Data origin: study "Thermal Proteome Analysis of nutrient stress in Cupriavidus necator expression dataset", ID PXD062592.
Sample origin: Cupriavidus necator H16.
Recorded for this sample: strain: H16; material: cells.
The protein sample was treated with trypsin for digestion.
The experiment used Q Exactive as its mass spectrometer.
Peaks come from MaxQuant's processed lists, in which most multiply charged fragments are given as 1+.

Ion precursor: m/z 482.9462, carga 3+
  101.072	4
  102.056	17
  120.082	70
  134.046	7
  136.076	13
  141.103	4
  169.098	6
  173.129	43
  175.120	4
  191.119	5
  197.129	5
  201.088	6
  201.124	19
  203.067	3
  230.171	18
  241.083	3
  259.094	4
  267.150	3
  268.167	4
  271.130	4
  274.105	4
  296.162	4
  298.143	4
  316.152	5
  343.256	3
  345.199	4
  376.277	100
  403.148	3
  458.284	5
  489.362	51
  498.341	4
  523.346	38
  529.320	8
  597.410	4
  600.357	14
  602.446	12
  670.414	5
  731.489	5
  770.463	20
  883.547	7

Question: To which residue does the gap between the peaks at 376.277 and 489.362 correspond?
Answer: The match is leucine or isoleucine (L/I): gap 113.085, residue mass 113.084.

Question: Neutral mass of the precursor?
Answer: The m/z less the proton mass (1.00728), all multiplied by 3, is 1445.817 Da.

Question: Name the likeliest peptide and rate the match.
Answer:
1. TVLSDAEELLK[TMT6plex] [very high]

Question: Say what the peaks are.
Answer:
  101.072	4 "unknown"
  102.056	17 "immonium E"
  120.082	70 "unknown"
  134.046	7 "unknown"
  136.076	13 "unknown"
  141.103	4 "unknown"
  169.098	6 "unknown"
  173.129	43 "a2"
  175.120	4 "unknown"
  191.119	5 "unknown"
  197.129	5 "unknown"
  201.088	6 "internal AE"
  201.124	19 "b2"
  203.067	3 "internal SD"
  230.171	18 "tag ion"
  241.083	3 "internal EE-H2O"
  259.094	4 "internal EE"
  267.150	3 "unknown"
  268.167	4 "unknown"
  271.130	4 "unknown"
  274.105	4 "internal SDA"
  296.162	4 "unknown"
  298.143	4 "internal LSD-H2O"
  316.152	5 "internal LSD"
  343.256	3 "unknown"
  345.199	4 "unknown"
  376.277	100 "y1"
  403.148	3 "internal SDAE"
  458.284	5 "unknown"
  489.362	51 "y2"
  498.341	4 "unknown"
  523.346	38 "unknown"
  529.320	8 "unknown"
  597.410	4 "unknown"
  600.357	14 "unknown"
  602.446	12 "y3"
  670.414	5 "unknown"
  731.489	5 "y4"
  770.463	20 "unknown"
  883.547	7 "unknown"

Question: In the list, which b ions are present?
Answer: b2.

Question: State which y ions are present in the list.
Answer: y1, y2, y3 and y4.